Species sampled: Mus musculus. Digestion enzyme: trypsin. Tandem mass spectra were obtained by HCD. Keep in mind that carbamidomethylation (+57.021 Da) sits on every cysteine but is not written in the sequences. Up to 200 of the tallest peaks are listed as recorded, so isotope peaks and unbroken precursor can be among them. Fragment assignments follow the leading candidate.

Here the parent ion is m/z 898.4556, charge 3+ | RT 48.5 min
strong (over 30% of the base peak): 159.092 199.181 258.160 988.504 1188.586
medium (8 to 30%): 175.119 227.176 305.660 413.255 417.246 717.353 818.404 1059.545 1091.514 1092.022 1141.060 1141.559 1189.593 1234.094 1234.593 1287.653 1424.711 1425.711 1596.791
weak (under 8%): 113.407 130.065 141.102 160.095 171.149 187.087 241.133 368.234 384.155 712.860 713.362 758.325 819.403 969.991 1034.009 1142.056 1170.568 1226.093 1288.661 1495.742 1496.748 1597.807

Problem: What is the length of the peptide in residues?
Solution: Residue count: 24.

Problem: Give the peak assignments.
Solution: 159.092: immonium W | 160.095: immonium W isotope | 175.119: y1 | 199.181: a2 | 227.176: b2 | 413.255: b3 | 417.246: y3 | 712.860: y13++ | 713.362: y13++ isotope | 717.353: y6 | 818.404: y7 | 819.403: y7 isotope | 988.504: y9 | 1034.009: y19++ | 1059.545: y10 | 1091.514: y20++ | 1092.022: y20++ isotope | 1141.060: y21++ | 1141.559: y21++ isotope | 1142.056: y21++ 2nd isotope | 1170.568: y11-H2O | 1188.586: y11 | 1189.593: y11 isotope | 1234.094: y22++ | 1287.653: y12 | 1288.661: y12 isotope | 1424.711: y13 | 1425.711: y13 isotope | 1495.742: y14 | 1496.748: y14 isotope | 1596.791: y15 | 1597.807: y15 isotope

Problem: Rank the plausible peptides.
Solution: ILWVDENNLTAHVEAGITGQDLER
Confidence: 0.99